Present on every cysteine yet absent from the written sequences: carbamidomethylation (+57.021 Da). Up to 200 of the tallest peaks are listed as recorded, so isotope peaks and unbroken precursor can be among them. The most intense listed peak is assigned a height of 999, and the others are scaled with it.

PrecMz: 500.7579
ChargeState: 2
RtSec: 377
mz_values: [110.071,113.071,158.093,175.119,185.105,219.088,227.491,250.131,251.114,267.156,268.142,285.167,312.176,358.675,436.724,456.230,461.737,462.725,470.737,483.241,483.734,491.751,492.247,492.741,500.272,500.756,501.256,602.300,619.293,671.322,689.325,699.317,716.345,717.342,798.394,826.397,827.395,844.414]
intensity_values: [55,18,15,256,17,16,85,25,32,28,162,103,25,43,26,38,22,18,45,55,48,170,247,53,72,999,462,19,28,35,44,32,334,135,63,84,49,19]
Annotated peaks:
y1: 175.119
y2: 312.176
y4: 456.230
y5: 619.293
y6: 716.345
y6++: 358.675
y7++: 436.724
b2: 285.167
b5: 602.300
b6: 689.325
b7: 826.397
y1-NH3: 158.093
y6-NH3: 699.317
b2-H2O: 267.156
b2-NH3: 268.142
b6-H2O: 671.322
a7: 798.394
precursor-H2O++: 491.751
precursor-NH3++: 492.247
precursor++: 500.756
Imm-H: 110.071
precursor++ M+1: 501.256
b7 M+1: 827.395
Rank 1: QRPYGSHR
Confidence: confident
Not ruled out: none close
Modified residues: none | Calculated monoisotopic mass: 999.4999 Da | Mass error: +1.4 ppm | Matched intensity: 83% | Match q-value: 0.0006 | Protein: Desmoplakin (DSP, E1BKT9) | Protein positions: 1954-1961 | Protein's organism: Bos taurus | Residues the ladder does not order: none

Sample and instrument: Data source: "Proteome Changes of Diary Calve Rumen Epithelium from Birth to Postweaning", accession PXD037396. The sample was obtained from Bos taurus. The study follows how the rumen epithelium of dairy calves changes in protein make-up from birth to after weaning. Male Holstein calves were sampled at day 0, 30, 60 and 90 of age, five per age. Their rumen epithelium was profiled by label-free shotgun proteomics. Sample details: strain: Holstein; material: rumen epithelium. The peptides result from digestion with trypsin. Setup: Q Exactive HF, HCD.